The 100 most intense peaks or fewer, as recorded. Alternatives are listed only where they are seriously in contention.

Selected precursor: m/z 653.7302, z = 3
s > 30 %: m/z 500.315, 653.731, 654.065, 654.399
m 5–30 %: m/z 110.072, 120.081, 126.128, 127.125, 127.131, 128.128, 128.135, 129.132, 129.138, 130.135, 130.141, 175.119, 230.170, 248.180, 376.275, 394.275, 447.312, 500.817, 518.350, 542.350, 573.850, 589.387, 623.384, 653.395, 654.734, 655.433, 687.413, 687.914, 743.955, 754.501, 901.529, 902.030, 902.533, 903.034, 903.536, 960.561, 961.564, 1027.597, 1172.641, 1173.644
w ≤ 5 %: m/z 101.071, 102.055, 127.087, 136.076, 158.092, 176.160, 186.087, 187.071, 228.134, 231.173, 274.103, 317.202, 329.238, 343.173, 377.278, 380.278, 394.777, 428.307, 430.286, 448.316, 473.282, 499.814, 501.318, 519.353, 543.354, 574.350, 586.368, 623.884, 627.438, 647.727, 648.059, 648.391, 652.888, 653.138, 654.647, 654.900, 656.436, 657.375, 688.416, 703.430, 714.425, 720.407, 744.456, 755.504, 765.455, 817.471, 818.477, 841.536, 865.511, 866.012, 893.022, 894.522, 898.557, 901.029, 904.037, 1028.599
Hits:
1. [TMT6plex]-SLK[TMT6plex]PDFVQIINAR: confident
Elemental formula: C84[13C]8H153N21[15N]2O23
Error: -1.6 ppm
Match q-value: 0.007
Assignments: 175.119 -> y1, 473.282 -> y4, 586.368 -> y5, 714.425 -> y6, 960.561 -> y8, 1172.641 -> y10, 765.455 -> y11++, 317.202 -> b1, 430.286 -> b2, 394.275 -> b3++, 500.315 -> b5++, 573.850 -> b6++, 623.384 -> b7++, 687.413 -> b8++, 743.955 -> b9++, 158.092 -> y1-NH3, 343.173 -> y3-NH3, 647.727 -> parent-H2O+++, 653.731 -> parent+++, 101.071 -> imm(Q), 120.081 -> imm(F), 230.170 -> cleaved tag, 126.128 -> tag reporter, 127.125 -> tag reporter, 127.131 -> tag reporter, 128.128 -> tag reporter, 128.135 -> tag reporter, 129.132 -> tag reporter, 129.138 -> tag reporter, 130.135 -> tag reporter, 130.141 -> tag reporter, 231.173 -> cleaved tag isotope, 394.777 -> b3++ isotope, 500.817 -> b5++ isotope, 501.318 -> b5++ 2nd isotope, 574.350 -> b6++ isotope, 623.884 -> b7++ isotope, 648.059 -> parent-H2O+++ isotope, 648.391 -> parent-H2O+++ 2nd isotope, 654.065 -> parent+++ isotope, 654.399 -> parent+++ 2nd isotope, 654.734 -> parent+++ 3rd isotope, 687.914 -> b8++ isotope, 688.416 -> b8++ 2nd isotope, 744.456 -> b9++ isotope, 961.564 -> y8 isotope, 1173.644 -> y10 isotope

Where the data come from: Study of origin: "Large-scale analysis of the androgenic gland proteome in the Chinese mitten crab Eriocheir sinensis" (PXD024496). Taxonomy: Eriocheir sinensis. The sample: material: androgenic gland. Cleaved with trypsin. Mass spectrometer: Q Exactive HF. Fragmentation method: HCD.